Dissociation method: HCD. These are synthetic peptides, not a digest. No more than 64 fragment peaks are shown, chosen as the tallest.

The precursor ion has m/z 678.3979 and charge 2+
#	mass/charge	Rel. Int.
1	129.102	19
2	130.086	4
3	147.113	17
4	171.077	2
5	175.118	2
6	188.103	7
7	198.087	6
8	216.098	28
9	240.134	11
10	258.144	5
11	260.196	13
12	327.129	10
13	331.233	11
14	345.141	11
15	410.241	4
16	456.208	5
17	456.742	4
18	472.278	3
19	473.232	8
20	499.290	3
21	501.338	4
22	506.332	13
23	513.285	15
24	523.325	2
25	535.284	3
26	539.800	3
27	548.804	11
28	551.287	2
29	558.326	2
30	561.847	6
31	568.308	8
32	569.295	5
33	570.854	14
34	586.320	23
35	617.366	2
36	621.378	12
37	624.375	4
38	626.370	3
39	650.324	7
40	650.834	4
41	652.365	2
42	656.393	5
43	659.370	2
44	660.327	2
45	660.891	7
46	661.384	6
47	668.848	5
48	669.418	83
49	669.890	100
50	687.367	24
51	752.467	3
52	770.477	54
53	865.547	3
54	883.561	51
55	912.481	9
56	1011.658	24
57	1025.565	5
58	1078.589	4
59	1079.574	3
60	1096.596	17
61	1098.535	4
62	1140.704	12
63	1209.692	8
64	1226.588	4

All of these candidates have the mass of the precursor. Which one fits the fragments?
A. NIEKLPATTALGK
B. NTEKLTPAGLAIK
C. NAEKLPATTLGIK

B

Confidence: 0.99
Ions assigned:
- 129.102: y1-H2O
- 130.086: y1-NH3
- 147.113: y1
- 188.103: a2
- 198.087: b2-H2O
- 216.098: b2
- 240.134: internal-EK-H2O
- 258.144: internal-EK
- 260.196: y2
- 327.129: b3-H2O
- 331.233: y3
- 345.141: b3
- 410.241: internal-PAGLA
- 456.208: b4-NH3
- 456.742: b9(2+)
- 472.278: internal-TEKL
- 473.232: b4
- 501.338: y5
- 506.332: y10(2+)
- 513.285: b10(2+)
- 523.325: internal-PAGLAI
- 539.800: b11-H2O(2+)
- 548.804: b11(2+)
- 558.326: a5
- 561.847: y11-H2O(2+)
- 568.308: b5-H2O
- 569.295: b5-NH3
- 570.854: y11(2+)
- 586.320: b5
- 621.378: y12(2+)
- 659.370: a6
- 669.890: parent-NH3(2+)
- 687.367: b6
- 752.467: y8-H2O
- 770.477: y8
- 865.547: y9-H2O
- 883.561: y9
- 912.481: b9
- 1011.658: y10
- 1025.565: b10
- 1078.589: b11-H2O
- 1079.574: b11-NH3
- 1096.596: b11
- 1140.704: y11
- 1209.692: b12